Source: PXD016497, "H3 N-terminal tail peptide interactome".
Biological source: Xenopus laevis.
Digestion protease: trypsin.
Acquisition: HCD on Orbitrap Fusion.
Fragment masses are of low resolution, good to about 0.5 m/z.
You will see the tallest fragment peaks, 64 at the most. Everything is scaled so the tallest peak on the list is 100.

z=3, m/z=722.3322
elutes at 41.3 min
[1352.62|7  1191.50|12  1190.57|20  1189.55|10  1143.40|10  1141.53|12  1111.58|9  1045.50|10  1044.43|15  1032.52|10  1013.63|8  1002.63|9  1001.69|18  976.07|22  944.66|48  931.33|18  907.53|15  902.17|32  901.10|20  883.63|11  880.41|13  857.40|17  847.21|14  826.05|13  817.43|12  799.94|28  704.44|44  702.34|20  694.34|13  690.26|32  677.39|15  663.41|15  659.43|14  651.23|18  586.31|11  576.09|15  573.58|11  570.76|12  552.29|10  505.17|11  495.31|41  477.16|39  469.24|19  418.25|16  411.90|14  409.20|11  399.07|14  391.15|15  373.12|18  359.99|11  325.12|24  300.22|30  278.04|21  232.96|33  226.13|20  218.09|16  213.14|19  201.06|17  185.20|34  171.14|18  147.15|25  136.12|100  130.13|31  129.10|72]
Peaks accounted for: 147.15 (y(1)), 409.20 (y(3)), 1141.53 (y(9)), 799.94 (y(13)^2+), 857.40 (y(14)^2+), 901.10 (y(15)^2+), 944.66 (y(16)^2+), 1001.69 (y(17)^2+), 278.04 (b(2)), 1111.58 (b(10)), 129.10 (y(1)-H2O), 391.15 (y(3)-H2O), 136.12 (Imm-Y)
Possible sequences: {"YNSSDEDNVSQVRDFYVK": "99%"}
Calculated monoisotopic mass: 2163.9709 Da | Matched intensity: 30% | Bond coverage: 9 of 17 | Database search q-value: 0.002 | Observed mass: 2163.975 Da | Residues whose order the peaks leave open: E6-V9, Q11-F15, Y16-V17